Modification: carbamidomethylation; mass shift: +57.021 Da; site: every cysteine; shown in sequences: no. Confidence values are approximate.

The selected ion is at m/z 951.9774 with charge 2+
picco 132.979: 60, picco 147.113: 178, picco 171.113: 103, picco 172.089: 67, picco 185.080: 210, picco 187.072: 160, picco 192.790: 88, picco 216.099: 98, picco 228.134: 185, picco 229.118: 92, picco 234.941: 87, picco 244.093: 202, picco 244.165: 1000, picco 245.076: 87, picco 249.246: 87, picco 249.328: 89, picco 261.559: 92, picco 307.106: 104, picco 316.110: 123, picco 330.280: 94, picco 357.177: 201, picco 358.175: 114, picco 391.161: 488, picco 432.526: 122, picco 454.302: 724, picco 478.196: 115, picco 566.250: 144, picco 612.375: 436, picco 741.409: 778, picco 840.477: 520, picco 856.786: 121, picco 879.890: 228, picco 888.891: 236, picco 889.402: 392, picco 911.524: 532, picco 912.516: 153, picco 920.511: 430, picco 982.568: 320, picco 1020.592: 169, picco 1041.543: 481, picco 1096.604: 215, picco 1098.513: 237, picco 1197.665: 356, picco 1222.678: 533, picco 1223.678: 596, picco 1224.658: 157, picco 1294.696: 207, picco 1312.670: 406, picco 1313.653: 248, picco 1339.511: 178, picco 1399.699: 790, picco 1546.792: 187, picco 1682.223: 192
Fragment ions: y1 +K at 147.11; y2 +P at 244.17; y4 +PL at 454.30; y6 +GT at 612.38; y7 +E at 741.41; y8 +V at 840.48; y9 +A at 911.52; y10 +A at 982.57; y11 +N at 1096.60; y12 +T at 1197.67; y13 +D at 1312.67; y14 +S at 1399.70; y15 +F at 1546.79; b2 +IG at 171.11; b3 +G at 228.13; b4 +E at 357.18; int. GE at 187.07; int. TN at 216.10; int. VE at 229.12; int. GGE at 244.09; int. TNAA at 358.18; int. GGEF at 391.16
Top candidate: IGGEFSDTNAAVEGTPLPK (confidence 99%)
PTMs: none | Elemental formula: C83H131N21O30 | Monoisotopic mass: 1901.9371 Da | Share of listed intensity explained: 57% | Bond coverage: 15 of 18 | Protein: Transforming acidic coiled-coil-containing protein 1 (TACC1, O75410) | Residues: 243-261

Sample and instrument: The biological source of the sample is Homo sapiens. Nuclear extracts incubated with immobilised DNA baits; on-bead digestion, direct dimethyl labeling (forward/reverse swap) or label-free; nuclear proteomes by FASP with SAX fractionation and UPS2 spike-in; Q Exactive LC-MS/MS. The sample: material: peripheral blood mononuclear cell nuclear extract; treatment: none (nuclear proteome); extract: nuclear extract, FASP digest; method: label-free, SAX fractionation; fraction: SAX pH 8. Note that fragmentation was by HCD.